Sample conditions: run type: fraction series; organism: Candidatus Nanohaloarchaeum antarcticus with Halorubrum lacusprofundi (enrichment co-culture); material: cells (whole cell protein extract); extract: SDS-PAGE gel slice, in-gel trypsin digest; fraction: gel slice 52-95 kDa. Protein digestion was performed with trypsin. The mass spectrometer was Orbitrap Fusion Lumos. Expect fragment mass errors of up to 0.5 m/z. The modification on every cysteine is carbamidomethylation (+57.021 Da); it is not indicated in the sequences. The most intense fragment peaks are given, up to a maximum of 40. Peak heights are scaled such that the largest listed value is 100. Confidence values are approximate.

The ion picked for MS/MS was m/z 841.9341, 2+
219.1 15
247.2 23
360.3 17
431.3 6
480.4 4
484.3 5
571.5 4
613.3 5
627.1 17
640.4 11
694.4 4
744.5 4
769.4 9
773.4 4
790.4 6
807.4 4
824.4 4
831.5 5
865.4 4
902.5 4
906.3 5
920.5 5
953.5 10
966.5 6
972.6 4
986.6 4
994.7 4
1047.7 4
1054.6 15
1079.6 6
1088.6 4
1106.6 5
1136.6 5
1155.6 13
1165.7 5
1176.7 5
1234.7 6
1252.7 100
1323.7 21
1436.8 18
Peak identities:
480.4 → y3
640.4 → y4
769.4 → y5
953.5 → y7
1054.6 → y8
1155.6 → y9
1252.7 → y10
627.1 → y10^2
1323.7 → y11
1436.8 → y12
247.2 → b2
360.3 → b3
431.3 → b4
1234.7 → y10-H2O
219.1 → a2
Peptide candidates:
- FVLAPTTIAECFWK	very high, 99%
Calculated monoisotopic mass: 1681.8538 Da; Mass error: -0.1 ppm; Share of listed intensity explained: 71%; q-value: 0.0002